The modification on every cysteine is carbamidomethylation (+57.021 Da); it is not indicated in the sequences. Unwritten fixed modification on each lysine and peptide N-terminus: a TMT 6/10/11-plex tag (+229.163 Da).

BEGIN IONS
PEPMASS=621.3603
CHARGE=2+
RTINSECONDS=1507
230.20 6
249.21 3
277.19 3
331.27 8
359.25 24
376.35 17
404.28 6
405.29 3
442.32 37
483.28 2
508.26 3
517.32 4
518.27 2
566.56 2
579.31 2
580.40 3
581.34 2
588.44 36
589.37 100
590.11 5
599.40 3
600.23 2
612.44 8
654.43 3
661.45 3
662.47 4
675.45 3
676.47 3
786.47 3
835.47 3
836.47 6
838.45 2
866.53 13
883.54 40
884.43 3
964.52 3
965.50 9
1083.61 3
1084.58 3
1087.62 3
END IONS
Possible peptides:
  EPPTPDK	probable, 90%
Chemical formula: C50[13C]8H94N10[15N]2O17; Precursor error: -0.7 ppm; Protein match: Protein ERGIC-53 (LMAN1, P49257); Position in protein: 273-279; Organism: Homo sapiens; Neutral mass: 1240.706 Da
Fragment annotation: y1 (376.35), y3 (588.44), y5 (786.47), y6 (883.54), y6^2 (442.32), b1 (359.25), b4 (654.43), b6 (866.53), a1 (331.27), precursor-H2O^2 (612.44), y6 M+1 (884.43)

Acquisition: The origin of the sample is Homo sapiens. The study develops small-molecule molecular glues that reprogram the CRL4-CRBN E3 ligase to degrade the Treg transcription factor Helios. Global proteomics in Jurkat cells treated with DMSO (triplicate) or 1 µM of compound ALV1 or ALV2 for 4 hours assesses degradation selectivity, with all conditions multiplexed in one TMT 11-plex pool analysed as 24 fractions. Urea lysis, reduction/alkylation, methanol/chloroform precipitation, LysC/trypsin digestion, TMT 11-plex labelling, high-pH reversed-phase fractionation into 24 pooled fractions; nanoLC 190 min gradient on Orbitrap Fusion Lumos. Experimental condition: run type: fraction series; strain: Jurkat; material: cells; health: T-cell acute lymphoblastic leukemia cell line; time: 4 hours; tmt channels: vehicle (DMSO) x3, ALV1 1 µM, ALV2 1 µM; fraction: 22. Protein cleavage by trypsin. Spectra were recorded on Orbitrap Fusion Lumos using CID fragmentation. Expect fragment mass errors of up to 0.5 m/z.